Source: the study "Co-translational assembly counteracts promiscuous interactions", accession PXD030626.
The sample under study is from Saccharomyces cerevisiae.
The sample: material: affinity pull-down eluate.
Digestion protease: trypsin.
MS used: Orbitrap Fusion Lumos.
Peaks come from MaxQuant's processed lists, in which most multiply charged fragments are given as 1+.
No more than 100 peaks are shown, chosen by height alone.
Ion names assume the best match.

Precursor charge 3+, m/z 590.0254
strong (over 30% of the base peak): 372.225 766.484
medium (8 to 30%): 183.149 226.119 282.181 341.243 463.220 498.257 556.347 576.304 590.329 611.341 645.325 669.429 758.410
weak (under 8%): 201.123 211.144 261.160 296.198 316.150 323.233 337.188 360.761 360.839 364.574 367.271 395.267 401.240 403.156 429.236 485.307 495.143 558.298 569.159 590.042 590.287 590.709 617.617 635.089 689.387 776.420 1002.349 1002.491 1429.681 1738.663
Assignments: y_3 = 372.225; y_4 = 485.307; y_5 = 556.347; y_6 = 669.429; y_7 = 766.484; b_2 = 201.123; b_3 = 316.150; b_4 = 429.236; b_5 = 576.304; b_6 = 689.387; b_7 = 776.420; b_5-H2O = 558.298; b_7-H2O = 758.410; a_4 = 401.240; internal LP-CO = 183.149; internal LP = 211.144; internal PQ = 226.119; internal LF = 261.160; internal PIA = 282.181; internal LPIA = 395.267; internal SDLF = 463.220
Suggested sequence: ISDLFISILPIAIPQK
Probability correct: 99%
Chemical formula: C85H142N18O22 | Matched intensity: 68% | Protein match: Maintenance of telomere capping protein 1 (MTC1, P47018) | Species: Saccharomyces cerevisiae | Neutral mass: 1767.054 Da